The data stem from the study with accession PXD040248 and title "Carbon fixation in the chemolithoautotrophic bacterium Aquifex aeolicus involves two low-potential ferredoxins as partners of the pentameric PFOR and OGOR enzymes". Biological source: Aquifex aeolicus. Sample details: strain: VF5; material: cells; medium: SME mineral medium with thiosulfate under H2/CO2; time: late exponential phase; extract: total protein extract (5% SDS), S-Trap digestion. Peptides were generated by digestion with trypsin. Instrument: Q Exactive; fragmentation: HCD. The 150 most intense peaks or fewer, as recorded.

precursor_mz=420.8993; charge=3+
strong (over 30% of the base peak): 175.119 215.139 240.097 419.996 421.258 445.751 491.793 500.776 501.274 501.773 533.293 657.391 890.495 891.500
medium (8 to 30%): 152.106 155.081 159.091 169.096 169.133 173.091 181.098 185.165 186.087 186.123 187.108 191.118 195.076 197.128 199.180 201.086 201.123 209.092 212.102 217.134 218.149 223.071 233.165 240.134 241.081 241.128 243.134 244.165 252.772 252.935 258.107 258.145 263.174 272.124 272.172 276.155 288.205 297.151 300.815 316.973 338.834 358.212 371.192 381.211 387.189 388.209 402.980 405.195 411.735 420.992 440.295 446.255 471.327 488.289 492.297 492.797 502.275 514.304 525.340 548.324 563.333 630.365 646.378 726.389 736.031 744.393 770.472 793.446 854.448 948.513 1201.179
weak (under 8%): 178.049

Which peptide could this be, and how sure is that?
LEQPFIKEEK
How sure: 0.99

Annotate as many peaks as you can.
215.139 [a2], 243.134 [b2], 258.145 [y2-H2O], 276.155 [y2], 358.212 [int PFI], 371.192 [b3], 387.189 [y3-H2O], 405.195 [y3], 445.751 [y7++], 446.255 [y7++ 13C], 500.776 [y8-H2O++], 501.274 [y8-H2O++ 13C], 501.773 [y8-H2O++ 13C2], 502.275 [y8-H2O++ 13C3], 533.293 [y4], 646.378 [y5], 744.393 [int PFIKEE], 793.446 [y6], 890.495 [y7], 891.500 [y7 13C]

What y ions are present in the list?
y2, y3, y4, y5, y6 and y7.

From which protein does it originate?
Elongation factor Ts (tsf, O66930), residues 254 to 263.

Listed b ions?
b2 and b3.